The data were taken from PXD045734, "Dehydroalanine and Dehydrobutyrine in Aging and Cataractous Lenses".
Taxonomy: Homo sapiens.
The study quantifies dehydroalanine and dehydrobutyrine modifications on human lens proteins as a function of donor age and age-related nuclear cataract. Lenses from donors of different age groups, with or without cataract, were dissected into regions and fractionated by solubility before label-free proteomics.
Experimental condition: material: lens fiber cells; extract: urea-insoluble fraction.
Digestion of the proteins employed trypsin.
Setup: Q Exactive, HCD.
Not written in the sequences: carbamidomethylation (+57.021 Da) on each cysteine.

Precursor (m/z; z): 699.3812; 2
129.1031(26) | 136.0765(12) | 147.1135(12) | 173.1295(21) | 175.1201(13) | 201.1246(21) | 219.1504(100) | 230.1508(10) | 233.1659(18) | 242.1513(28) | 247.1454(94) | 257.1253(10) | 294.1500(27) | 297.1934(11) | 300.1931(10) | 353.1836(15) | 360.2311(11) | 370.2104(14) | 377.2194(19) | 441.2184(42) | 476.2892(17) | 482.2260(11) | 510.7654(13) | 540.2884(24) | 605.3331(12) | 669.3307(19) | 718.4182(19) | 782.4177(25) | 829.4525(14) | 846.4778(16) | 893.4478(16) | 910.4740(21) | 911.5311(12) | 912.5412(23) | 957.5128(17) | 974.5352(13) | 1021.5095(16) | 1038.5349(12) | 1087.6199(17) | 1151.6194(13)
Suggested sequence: VFLQQLEVFM[+15.9949]K
Confidence: 0.99
Calculated mass: 1396.7425 Da | Explained intensity: 76% | Cleavages seen: 9 of 10 | Residues the ladder does not order: V1-F2
Peak identities: 129.1031 y1-H2O, 147.1135 y1, 219.1504 a2, 230.1508 y2-CH4SO, 242.1513 int LQ, 247.1454 b2, 257.1253 int QQ, 294.1500 y2, 360.2311 b3, 370.2104 int LQQ, 377.2194 y3-CH4SO, 441.2184 y3, 476.2892 y4-CH4SO, 510.7654 y8-H2O++, 540.2884 y4, 605.3331 y5-CH4SO, 669.3307 y5, 718.4182 y6-CH4SO, 782.4177 y6, 846.4778 y7-CH4SO, 893.4478 y7-NH3, 910.4740 y7, 974.5352 y8-CH4SO, 1021.5095 y8-NH3, 1038.5349 y8, 1087.6199 y9-CH4SO, 1151.6194 y9